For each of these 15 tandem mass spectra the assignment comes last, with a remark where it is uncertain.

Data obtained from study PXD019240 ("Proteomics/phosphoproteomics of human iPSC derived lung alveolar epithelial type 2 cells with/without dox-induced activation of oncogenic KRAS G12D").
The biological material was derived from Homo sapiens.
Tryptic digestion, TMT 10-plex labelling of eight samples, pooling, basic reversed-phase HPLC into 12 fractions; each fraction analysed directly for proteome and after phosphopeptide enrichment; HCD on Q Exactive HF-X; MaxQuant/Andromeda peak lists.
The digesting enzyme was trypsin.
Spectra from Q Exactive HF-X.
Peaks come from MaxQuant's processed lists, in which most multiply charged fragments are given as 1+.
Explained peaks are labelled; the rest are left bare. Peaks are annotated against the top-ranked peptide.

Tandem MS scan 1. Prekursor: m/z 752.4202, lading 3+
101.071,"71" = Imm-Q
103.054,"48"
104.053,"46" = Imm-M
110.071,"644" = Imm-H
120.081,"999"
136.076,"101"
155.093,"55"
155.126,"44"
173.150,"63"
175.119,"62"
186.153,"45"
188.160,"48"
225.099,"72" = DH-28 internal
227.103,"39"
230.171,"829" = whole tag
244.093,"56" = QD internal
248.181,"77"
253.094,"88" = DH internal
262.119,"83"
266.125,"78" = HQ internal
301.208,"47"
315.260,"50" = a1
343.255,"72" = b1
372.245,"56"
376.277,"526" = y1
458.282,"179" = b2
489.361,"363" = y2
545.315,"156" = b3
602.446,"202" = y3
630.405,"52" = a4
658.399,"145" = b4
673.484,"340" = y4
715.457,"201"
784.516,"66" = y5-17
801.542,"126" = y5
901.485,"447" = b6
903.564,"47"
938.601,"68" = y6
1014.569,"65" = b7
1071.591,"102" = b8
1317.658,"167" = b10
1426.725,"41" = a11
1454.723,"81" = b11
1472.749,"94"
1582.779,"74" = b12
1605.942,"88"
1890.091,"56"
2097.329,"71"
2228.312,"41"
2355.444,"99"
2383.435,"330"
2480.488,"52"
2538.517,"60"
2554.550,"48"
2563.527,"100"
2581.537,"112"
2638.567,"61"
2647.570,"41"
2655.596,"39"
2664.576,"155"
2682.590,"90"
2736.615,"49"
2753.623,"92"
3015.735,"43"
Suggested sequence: (tmt)-LDSLQDIGMDHQALLK(tmt)
Match probability: 99%

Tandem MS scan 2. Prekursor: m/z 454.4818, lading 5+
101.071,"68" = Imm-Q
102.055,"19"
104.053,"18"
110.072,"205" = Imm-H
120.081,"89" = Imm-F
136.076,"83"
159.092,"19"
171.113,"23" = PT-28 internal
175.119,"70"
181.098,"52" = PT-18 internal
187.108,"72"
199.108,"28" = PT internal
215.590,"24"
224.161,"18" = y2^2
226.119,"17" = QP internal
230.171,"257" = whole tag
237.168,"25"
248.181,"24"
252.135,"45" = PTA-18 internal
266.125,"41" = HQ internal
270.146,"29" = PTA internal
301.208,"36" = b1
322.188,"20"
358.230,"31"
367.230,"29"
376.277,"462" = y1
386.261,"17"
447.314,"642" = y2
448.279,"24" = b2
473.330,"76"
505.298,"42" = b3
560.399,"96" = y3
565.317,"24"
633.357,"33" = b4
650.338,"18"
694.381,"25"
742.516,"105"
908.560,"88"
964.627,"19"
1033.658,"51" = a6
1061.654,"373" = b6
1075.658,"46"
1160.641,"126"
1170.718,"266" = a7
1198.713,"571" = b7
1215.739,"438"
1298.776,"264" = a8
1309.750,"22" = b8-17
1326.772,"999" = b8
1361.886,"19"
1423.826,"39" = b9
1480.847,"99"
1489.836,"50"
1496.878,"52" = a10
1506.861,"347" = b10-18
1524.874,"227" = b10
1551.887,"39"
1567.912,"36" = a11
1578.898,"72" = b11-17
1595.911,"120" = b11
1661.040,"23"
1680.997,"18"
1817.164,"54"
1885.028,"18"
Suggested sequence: (tmt)-AFGQAK(tmt)HQPTAIIAK(tmt)
Match probability: 99%

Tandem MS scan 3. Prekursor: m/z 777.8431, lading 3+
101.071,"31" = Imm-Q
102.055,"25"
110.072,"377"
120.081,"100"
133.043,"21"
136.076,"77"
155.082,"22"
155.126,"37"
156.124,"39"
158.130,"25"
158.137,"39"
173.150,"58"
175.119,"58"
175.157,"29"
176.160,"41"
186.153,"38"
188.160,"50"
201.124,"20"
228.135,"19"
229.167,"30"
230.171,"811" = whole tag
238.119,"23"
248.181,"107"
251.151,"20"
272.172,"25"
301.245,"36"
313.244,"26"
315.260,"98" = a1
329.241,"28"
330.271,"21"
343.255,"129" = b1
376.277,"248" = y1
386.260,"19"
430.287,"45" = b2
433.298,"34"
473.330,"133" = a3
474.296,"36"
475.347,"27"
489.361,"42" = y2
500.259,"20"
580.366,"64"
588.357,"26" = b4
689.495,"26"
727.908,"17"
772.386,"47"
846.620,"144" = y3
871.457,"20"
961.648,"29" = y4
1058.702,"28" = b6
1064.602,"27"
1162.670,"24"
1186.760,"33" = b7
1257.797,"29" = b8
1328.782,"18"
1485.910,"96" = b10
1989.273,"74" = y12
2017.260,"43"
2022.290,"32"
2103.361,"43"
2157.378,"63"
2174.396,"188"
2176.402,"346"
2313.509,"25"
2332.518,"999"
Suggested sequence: (tmt)-ISASLK(tmt)QALDK(tmt)LK(tmt)
Match probability: 99%

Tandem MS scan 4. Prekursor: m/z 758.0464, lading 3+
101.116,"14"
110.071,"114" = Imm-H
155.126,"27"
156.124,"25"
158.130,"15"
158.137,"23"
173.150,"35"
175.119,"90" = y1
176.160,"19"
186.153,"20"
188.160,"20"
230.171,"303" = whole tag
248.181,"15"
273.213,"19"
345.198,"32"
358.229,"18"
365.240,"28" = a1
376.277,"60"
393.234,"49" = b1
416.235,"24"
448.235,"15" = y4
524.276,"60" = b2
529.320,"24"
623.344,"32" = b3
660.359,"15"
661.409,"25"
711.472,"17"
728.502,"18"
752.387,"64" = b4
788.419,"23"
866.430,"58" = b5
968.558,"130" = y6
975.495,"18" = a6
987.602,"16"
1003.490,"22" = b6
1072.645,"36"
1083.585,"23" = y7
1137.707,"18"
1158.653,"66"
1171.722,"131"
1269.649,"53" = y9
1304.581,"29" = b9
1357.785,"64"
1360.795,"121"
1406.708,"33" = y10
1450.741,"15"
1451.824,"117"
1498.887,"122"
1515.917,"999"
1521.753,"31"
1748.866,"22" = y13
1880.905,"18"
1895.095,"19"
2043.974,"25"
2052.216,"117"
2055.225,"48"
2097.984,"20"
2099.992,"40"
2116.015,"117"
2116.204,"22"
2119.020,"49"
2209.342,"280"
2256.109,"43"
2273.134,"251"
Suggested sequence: (tmt)-YMVENHGEDYK(tmt)AMAR
Match probability: 99%

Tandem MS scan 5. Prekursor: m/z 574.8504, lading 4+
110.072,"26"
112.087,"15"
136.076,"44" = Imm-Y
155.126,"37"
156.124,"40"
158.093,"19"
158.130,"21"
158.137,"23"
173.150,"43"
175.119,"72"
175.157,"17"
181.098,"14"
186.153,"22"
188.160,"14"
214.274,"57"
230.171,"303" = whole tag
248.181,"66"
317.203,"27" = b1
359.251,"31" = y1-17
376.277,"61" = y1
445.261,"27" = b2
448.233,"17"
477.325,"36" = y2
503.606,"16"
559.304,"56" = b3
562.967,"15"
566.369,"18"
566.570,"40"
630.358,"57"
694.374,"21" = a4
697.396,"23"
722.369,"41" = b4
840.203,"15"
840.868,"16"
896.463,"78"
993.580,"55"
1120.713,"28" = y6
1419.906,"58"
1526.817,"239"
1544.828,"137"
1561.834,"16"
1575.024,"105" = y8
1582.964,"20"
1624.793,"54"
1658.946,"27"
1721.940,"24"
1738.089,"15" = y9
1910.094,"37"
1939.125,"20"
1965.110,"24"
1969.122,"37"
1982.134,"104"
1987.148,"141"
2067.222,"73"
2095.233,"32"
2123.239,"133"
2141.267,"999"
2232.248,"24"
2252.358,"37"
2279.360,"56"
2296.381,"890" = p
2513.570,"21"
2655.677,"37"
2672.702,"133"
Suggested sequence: (tmt)-SQNYPK(tmt)NATK(tmt)TK(tmt)
Match probability: 90%

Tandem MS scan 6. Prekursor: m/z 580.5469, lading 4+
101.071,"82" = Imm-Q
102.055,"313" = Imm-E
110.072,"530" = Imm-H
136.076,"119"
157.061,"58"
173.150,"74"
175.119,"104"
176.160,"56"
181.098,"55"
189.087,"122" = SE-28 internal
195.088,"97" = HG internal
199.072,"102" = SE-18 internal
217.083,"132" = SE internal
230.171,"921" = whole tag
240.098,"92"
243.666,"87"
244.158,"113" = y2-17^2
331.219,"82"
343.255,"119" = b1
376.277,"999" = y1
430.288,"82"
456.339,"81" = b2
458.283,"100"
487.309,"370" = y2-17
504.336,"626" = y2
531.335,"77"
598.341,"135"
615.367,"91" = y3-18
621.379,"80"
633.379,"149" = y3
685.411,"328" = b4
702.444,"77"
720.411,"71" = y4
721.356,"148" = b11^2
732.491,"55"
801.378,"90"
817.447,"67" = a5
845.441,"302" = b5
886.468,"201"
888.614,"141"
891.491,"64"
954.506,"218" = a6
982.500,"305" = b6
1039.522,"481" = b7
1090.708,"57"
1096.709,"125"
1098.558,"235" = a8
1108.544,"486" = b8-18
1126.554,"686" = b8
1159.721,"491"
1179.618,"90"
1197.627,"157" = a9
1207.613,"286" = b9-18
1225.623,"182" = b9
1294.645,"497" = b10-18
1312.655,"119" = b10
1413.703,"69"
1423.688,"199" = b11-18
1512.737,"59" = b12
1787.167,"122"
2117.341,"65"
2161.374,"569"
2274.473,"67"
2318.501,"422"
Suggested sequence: (tmt)-LINDC(cam)HGSVSEASSEQK(tmt)
Match probability: 99%

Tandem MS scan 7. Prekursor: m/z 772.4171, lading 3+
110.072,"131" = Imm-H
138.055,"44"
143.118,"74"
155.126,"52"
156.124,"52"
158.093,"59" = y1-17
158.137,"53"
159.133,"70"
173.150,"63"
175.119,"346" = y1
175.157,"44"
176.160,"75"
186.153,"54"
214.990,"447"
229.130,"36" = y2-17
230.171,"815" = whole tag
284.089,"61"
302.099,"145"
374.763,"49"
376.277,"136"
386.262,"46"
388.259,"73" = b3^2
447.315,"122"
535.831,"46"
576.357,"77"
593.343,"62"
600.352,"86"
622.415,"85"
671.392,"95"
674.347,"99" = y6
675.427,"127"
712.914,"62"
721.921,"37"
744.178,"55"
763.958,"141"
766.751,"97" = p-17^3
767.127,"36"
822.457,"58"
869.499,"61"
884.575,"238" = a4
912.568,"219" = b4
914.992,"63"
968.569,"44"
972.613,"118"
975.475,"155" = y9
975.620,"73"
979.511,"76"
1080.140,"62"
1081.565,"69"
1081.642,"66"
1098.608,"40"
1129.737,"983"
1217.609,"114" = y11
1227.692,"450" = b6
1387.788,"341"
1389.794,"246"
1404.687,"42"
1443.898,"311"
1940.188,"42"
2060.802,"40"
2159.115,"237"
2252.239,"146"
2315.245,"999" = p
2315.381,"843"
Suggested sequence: (tmt)-STK(tmt)HWELTAEGEEIAR
Match probability: 90%

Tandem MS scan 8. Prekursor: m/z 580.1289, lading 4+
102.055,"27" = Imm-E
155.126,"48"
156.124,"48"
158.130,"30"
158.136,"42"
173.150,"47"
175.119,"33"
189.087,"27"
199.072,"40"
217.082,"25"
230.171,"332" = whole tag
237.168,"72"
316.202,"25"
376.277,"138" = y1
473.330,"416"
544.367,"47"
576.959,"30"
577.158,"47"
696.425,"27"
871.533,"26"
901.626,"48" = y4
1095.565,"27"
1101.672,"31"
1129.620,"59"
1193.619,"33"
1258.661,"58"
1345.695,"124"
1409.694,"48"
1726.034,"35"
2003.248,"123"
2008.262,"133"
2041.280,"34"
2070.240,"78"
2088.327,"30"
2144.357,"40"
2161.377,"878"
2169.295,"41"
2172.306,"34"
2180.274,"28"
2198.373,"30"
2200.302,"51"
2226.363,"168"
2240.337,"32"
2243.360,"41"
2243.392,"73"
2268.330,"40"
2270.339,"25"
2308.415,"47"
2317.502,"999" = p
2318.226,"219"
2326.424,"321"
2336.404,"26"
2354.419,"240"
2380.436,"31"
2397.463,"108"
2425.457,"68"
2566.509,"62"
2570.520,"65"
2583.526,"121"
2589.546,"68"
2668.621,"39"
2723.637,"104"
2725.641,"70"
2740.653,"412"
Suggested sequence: (tmt)-K(tmt)AASGEGK(tmt)PK(tmt)AK(tmt)
Match probability: 60%
Runners-up: other (40%)

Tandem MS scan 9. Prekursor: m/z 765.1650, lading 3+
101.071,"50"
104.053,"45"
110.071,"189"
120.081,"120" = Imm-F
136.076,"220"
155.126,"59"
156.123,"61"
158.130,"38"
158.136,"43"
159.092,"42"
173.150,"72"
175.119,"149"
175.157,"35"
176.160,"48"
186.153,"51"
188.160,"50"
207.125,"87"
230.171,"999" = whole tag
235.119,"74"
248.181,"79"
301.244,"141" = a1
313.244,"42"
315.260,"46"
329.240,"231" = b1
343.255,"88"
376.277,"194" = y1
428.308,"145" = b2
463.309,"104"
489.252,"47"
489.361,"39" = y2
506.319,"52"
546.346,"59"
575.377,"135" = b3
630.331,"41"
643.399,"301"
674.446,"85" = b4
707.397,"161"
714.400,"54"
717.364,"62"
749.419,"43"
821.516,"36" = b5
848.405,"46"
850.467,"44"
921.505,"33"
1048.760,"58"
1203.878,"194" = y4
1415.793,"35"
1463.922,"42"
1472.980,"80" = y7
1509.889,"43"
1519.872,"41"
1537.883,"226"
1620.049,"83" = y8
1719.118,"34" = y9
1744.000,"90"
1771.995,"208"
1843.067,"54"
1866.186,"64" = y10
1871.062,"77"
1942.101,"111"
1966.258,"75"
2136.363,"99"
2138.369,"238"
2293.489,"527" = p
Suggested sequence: (tmt)-VVFVFGPDK(tmt)K(tmt)LK(tmt)
Match probability: 99%

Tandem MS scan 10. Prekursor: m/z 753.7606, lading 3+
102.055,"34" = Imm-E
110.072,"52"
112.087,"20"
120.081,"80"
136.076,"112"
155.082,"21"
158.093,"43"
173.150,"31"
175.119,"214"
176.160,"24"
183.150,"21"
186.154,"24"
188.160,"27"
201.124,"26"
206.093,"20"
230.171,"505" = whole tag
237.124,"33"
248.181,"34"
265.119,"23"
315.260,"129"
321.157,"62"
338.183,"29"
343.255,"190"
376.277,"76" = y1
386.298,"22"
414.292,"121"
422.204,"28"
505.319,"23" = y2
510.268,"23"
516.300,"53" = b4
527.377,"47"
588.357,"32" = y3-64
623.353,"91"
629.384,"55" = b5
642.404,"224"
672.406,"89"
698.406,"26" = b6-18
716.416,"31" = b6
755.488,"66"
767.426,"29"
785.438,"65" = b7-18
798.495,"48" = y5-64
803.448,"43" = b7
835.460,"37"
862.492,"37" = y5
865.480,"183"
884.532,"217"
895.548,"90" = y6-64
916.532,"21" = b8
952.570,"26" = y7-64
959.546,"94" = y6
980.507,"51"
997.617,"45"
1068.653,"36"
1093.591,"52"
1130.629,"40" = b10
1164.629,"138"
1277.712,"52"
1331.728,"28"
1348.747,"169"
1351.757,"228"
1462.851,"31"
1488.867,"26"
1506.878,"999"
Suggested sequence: (tmt)-SAAGLSSLVDLGPPLM(ox)EK(tmt)
Match probability: 90%

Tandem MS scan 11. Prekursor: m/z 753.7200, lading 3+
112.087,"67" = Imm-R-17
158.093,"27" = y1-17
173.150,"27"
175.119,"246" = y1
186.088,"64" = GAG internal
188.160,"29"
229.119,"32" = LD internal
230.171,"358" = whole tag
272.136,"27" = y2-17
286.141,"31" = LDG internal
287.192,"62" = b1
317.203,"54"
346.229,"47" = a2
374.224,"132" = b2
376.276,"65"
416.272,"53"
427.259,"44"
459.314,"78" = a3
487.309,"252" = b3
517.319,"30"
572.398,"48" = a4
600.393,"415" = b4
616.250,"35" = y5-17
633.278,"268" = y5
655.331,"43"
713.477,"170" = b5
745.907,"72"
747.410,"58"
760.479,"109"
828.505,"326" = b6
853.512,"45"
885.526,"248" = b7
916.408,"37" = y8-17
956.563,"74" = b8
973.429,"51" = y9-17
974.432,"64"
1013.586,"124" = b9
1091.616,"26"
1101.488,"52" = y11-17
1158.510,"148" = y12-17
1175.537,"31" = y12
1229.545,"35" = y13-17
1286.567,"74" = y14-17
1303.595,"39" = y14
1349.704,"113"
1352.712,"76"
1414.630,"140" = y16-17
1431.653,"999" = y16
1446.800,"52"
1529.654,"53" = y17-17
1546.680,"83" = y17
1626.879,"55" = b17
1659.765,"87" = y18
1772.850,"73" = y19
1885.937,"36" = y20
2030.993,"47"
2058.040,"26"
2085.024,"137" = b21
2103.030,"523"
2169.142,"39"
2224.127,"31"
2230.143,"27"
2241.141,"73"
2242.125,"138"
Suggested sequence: (tmt)-GSLLLDGAGAGGAGGSRPC(cam)SNR
Match probability: 99%

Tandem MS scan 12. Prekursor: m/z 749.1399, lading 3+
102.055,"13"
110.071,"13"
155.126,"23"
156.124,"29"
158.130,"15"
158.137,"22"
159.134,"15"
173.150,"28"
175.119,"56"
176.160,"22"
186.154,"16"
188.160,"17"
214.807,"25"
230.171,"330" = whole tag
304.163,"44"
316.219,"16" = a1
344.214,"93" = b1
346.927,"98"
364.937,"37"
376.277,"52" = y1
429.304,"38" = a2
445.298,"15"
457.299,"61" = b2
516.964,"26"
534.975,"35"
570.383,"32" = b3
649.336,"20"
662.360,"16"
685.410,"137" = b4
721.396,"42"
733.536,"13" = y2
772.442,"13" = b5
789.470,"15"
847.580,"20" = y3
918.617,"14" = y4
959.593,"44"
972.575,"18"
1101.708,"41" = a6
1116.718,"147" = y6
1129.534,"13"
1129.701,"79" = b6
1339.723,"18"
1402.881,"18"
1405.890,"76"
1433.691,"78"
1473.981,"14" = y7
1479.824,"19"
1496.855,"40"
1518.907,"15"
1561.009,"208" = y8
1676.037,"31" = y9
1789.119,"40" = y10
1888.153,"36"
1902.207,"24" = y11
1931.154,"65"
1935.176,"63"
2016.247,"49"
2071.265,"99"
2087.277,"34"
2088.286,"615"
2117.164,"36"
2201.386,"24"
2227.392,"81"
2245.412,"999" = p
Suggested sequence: (tmt)-NILDSK(tmt)PTANK(tmt)K(tmt)
Match probability: 99%

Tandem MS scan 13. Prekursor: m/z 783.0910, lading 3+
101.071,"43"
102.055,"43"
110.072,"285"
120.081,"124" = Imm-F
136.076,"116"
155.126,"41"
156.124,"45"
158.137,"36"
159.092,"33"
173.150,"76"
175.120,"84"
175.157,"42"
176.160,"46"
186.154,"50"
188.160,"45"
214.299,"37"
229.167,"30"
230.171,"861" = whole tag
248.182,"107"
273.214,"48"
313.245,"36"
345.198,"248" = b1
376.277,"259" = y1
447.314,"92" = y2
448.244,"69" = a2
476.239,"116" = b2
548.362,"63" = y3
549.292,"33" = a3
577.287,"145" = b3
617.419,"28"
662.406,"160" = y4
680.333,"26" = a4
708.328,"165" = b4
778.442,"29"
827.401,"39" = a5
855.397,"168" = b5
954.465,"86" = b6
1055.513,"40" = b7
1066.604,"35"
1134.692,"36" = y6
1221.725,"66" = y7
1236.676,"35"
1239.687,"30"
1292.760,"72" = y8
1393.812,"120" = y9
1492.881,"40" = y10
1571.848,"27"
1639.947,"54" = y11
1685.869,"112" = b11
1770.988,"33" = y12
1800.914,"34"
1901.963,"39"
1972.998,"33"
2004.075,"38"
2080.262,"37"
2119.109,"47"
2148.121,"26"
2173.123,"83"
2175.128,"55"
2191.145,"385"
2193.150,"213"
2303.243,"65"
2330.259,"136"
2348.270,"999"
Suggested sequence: (tmt)-DMTMFVTASK(tmt)DNTAK(tmt)
Match probability: 99%

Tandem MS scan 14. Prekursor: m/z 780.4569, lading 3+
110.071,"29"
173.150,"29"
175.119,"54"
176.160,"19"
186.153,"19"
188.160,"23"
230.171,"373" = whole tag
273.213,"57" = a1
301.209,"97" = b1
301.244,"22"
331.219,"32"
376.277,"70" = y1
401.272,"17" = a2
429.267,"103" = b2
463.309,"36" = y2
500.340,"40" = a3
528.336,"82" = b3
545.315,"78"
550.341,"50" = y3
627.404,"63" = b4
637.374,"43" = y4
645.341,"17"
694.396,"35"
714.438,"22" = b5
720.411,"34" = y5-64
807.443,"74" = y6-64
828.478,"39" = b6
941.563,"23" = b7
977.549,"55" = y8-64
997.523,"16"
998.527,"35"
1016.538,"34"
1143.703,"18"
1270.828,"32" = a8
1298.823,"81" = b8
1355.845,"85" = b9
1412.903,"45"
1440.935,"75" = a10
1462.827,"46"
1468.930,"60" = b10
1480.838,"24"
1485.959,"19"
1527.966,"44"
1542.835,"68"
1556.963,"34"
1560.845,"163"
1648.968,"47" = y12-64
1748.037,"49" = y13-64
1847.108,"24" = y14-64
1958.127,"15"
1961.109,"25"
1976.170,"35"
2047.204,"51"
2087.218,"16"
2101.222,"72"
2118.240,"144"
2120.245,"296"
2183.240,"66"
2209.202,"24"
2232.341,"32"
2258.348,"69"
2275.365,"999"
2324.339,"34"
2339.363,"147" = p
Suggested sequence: (tmt)-AQVVSNLK(tmt)GISM(ox)SSSK(tmt)
Match probability: 99%

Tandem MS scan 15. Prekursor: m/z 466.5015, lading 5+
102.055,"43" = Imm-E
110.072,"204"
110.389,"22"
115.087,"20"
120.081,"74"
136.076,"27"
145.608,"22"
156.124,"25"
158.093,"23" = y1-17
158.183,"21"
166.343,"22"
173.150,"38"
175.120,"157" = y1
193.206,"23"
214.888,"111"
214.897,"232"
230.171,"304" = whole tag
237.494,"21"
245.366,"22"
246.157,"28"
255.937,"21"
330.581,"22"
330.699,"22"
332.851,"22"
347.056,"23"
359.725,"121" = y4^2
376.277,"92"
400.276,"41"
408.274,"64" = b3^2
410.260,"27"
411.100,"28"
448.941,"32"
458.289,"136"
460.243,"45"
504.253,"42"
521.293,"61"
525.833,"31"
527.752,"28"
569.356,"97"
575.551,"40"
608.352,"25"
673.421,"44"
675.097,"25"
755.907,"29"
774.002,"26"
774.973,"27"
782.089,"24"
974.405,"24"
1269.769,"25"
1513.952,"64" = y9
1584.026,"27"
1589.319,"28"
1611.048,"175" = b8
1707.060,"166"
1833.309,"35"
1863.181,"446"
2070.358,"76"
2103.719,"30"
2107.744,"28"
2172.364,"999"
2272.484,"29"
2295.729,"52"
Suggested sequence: (tmt)-DIK(tmt)PIIK(tmt)DEK(tmt)GR
Match probability: 90%